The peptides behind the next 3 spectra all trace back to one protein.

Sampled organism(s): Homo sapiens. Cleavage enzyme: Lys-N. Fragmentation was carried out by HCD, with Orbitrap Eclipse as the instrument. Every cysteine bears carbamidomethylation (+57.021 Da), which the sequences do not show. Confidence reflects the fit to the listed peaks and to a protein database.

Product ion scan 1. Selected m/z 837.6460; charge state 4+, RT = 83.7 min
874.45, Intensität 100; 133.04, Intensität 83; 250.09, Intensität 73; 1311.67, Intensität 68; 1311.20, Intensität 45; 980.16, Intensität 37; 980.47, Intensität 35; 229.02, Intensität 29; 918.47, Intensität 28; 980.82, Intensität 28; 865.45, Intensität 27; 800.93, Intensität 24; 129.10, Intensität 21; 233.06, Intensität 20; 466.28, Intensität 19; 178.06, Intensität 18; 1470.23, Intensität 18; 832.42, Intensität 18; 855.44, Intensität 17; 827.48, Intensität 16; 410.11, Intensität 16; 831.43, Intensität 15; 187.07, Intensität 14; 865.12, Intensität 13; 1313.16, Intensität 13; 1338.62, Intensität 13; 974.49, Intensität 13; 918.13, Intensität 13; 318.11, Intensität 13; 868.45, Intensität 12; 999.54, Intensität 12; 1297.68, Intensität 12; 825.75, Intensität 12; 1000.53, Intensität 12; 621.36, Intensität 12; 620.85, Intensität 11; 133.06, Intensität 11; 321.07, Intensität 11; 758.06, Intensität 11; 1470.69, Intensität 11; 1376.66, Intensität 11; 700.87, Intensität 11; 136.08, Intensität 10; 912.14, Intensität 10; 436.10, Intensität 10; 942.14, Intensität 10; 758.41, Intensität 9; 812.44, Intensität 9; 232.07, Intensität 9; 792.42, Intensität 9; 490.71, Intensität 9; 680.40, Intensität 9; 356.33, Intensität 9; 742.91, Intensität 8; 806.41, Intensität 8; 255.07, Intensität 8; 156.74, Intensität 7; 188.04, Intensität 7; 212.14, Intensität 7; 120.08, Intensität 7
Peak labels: 250.09 [y2 +CA]; 410.11 [y3 +C]; 466.28 [b4]; 680.40 [b6 +TL]; 827.48 [b7 +F]; 999.54 [b9 +GD]; 620.85 [b11(2+) +KL]; 700.87 [b12(2+) +C]; 800.93 [b14(2+) +TV]; 758.06 [b20(3+)]; 812.44 [b21(3+) +Y]; 831.43 [b22(3+) +G]; 874.45 [b23(3+) +E]; 918.13 [b24(3+) +M]; 980.16 [b26(3+) +AD]; 232.07 [y2-H2O]; 792.42 [b14-NH3(2+)]; 318.11 [int. GEM]; 436.10 [int. DCC]; 120.08 [immonium F]; 133.04 [immonium C(cam)]; 136.08 [immonium Y]; 621.36 [b11(2+) M+1]; 918.47 [b24(3+) M+1]
First choice: KSLHTLFGDKLCTVATLRETYGEMADCCA
Match confidence: 99%

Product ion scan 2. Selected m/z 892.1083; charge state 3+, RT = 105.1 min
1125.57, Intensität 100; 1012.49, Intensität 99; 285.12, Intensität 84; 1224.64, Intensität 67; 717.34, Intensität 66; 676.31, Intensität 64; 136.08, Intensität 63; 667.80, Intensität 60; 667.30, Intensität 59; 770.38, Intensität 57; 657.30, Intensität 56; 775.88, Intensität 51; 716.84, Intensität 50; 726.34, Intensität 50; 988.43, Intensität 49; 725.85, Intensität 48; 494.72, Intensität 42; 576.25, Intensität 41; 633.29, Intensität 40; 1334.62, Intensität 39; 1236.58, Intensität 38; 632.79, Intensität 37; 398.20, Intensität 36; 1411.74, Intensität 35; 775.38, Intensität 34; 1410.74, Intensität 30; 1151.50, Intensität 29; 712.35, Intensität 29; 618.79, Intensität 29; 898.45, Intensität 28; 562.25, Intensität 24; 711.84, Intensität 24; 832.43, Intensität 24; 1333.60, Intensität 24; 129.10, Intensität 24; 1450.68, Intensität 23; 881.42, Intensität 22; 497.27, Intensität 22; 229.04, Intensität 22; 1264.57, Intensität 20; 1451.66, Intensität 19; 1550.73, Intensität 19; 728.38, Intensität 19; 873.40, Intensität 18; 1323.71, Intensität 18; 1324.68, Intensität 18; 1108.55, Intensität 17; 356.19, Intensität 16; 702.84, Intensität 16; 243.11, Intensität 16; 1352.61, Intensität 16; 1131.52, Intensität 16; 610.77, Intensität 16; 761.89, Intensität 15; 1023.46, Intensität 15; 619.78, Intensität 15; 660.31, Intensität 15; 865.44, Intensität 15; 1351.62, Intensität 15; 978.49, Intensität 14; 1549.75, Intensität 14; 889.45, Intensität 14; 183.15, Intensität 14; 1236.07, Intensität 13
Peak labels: 285.12 [y2 +HE]; 398.20 [y3 +L]; 497.27 [y4 +V]; 657.30 [y5 +C]; 770.38 [y6 +L]; 898.45 [y7 +Q]; 1012.49 [y8 +N]; 1125.57 [y9 +L]; 1224.64 [y10 +V]; 1323.71 [y11 +V]; 1410.74 [y12 +S]; 873.40 [b7]; 988.43 [b8 +D]; 494.72 [b8(2+)]; 1151.50 [b9 +Y]; 576.25 [b9(2+)]; 1264.57 [b10 +L]; 632.79 [b10(2+)]; 1351.62 [b11 +S]; 676.31 [b11(2+)]; 1450.68 [b12 +V]; 725.85 [b12(2+)]; 1549.75 [b13 +V]; 775.38 [b13(2+)]; 881.42 [y7-NH3]; 1108.55 [y9-NH3]; 726.34 [b6-H2O]; 1333.60 [b11-H2O]; 667.30 [b11-H2O(2+)]; 667.80 [b11-NH3(2+)]; 716.84 [b12-H2O(2+)]; 717.34 [b12-NH3(2+)]; 1236.58 [a10]; 243.11 [int. NQ]; 356.19 [int. LNQ]; 136.08 [immonium Y]; 633.29 [b10(2+) M+1]; 775.88 [b13(2+) M+1]; 1352.61 [b11 M+1]; 1411.74 [y12 M+1]
First choice: KRMPCAEDYLSVVLNQLCVLHE
Match confidence: 99%

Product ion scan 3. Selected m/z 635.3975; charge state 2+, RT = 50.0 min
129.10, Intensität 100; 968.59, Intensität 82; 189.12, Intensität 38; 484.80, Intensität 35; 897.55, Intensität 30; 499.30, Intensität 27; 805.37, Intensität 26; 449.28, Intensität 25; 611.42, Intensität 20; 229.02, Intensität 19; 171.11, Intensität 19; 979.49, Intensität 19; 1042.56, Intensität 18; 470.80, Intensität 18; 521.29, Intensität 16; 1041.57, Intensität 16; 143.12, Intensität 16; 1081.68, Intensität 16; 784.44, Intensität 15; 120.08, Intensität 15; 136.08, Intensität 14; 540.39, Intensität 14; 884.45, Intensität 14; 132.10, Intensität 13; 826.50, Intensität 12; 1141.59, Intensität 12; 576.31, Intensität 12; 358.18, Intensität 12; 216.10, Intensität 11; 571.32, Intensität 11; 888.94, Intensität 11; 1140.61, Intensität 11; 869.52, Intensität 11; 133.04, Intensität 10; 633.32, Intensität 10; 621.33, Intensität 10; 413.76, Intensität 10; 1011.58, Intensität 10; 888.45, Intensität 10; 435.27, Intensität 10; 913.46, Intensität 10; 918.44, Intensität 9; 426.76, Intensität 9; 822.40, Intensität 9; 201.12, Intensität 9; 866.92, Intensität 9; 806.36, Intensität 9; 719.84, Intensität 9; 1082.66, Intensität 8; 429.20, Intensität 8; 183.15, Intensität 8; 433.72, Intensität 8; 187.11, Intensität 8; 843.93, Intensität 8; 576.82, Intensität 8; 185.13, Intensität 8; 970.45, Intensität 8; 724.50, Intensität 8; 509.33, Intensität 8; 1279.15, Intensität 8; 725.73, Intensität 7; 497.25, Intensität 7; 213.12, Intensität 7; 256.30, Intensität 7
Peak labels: 132.10 [y1 +L]; 189.12 [y2 +G]; 540.39 [b5]; 611.42 [b6 +A]; 826.50 [b8 +SQ]; 413.76 [b8(2+)]; 897.55 [b9 +A]; 449.28 [b9(2+)]; 968.59 [b10 +A]; 484.80 [b10(2+)]; 1081.68 [b11 +L]; 171.11 [y2-H2O]
First choice: KKLVAASQAALGL
Match confidence: 99%

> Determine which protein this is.
Albumin (ALB, P02768).

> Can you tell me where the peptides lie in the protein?
KSLHTLFGDKLCTVATLRETYGEMADCCA (88-116), KRMPCAEDYLSVVLNQLCVLHE (468-489), KKLVAASQAALGL (597-609).

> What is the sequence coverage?
64 of its 609 residues (11%).